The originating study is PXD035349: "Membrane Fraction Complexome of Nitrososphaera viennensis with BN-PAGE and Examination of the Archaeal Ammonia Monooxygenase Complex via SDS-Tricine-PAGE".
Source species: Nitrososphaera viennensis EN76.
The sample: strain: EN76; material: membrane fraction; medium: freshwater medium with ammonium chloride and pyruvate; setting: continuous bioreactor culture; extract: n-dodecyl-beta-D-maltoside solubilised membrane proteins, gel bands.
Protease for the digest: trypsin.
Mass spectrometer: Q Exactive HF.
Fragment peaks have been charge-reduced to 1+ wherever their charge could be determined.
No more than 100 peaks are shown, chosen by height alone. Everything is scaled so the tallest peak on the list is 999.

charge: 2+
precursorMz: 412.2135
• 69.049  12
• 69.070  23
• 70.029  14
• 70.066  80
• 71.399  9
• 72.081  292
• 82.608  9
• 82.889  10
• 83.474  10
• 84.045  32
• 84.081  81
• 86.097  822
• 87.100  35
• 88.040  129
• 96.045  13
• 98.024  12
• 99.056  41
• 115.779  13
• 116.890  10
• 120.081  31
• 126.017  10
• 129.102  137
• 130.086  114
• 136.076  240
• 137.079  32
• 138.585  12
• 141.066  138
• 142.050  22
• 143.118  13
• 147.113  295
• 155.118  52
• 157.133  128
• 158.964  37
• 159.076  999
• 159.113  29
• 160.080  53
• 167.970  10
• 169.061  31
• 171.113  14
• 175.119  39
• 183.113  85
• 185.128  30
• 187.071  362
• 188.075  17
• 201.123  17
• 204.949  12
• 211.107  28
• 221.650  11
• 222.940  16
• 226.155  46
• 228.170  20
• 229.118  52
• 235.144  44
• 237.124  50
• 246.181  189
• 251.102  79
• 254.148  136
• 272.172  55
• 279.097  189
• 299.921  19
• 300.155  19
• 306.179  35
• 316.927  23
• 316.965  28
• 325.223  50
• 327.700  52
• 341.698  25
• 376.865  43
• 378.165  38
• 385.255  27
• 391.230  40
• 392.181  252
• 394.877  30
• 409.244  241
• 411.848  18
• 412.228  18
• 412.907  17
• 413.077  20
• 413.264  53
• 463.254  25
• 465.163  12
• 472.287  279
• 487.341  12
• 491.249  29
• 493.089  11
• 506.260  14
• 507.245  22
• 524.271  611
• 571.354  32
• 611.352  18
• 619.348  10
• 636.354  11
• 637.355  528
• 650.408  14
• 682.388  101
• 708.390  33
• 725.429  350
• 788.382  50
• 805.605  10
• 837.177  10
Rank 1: DAIDYVK
Match probability: 0.99
Chemical formula: C37H58N8O13 | Calculated mass: 822.4123 Da | Explained intensity: 71% | Cleavages seen: 6 of 6 | Organism: Nitrososphaera viennensis | Measured neutral mass: 822.412 Da
Ions assigned: y1 147.113; y2 246.181; y3 409.244; y4 524.271; y5 637.355; y6 708.390; b2 187.071; b3 300.155; y1-H2O 129.102; y1-NH3 130.086; y2-H2O 228.170; y3-H2O 391.230; y4-H2O 506.260; y4-NH3 507.245; y5-H2O 619.348; b2-H2O 169.061; a1 88.040; a2 159.076; int AI-CO 157.133; int AI 185.128; int ID-CO 201.123; int ID 229.118; int DY-CO 251.102; int DY 279.097; int DYV 378.165; int IDY 392.181; int IDYV 491.249; imm(V) 72.081; imm(K-NH3) 84.081; imm(L/I) 86.097; imm(Y) 136.076; imm(L/I) isotope 87.100; imm(Y) isotope 137.079; a2 isotope 160.080; b2 isotope 188.075